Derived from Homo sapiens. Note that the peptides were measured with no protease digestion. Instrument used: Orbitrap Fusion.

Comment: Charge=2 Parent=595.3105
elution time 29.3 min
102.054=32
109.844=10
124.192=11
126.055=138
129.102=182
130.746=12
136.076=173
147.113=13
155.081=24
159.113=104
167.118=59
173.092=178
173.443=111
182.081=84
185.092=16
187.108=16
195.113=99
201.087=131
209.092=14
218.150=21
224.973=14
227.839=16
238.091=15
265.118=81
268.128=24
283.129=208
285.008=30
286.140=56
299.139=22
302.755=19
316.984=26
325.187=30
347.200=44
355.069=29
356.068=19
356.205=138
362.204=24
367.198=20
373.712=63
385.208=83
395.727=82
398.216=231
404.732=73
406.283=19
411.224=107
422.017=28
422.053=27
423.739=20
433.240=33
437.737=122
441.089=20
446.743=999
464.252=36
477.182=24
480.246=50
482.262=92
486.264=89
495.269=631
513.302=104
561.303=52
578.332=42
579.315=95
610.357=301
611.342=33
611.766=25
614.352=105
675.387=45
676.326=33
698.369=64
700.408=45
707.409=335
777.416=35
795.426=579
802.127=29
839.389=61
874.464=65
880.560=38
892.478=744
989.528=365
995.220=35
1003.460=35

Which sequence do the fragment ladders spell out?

For the precursor at m/z 595.3105 in charge state 2+, the neutral mass is 1188.606 Da.

y-ion series, C-terminus onward, starting at 19.018 (water plus a proton):
y1 182.081: +163.063 = Y
y2 283.129: +101.048 = T
y3 411.224: +128.095 = K
y5 611.342: +200.118 = a gap consistent with L/I + S, or T + V
y6 698.369: +87.027 = S
y7 795.426: +97.057 = P
y8 892.478: +97.052 = P
y9 989.528: +97.050 = P
Taking the last y ion from MH+ leaves 200.09 = a gap consistent with A + E

Together the steps give <200.09>PPPS<200.118>KTY, with each open stretch written as its mass.

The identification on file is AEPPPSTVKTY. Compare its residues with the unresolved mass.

200.09 = AE (calculated 200.080)
200.118 = TV (calculated 200.116)
The peptide's calculated mass is 1188.603 Da.

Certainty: 99%
Peak assignments:
102.054  immonium E
136.076  immonium Y
167.118  internal-PP-CO
173.092  a2
182.081  y1
185.092  internal-PS
195.113  internal-PP
201.087  b2
265.118  y2-H2O
268.128  internal-PST-H2O
283.129  y2
286.140  internal-PST
385.208  internal-PSTV
398.216  y7++
411.224  y3
437.737  y8-H2O++
446.743  y8++
480.246  internal-PPPST
482.262  internal-PPSTV
486.264  y9-H2O++
495.269  y9++
513.302  internal-PSTVK
579.315  internal-PPPSTV
610.357  internal-PPSTVK
611.342  y5
614.352  internal-PSTVKT
698.369  y6
777.416  y7-H2O
795.426  y7
874.464  y8-H2O
892.478  y8
989.528  y9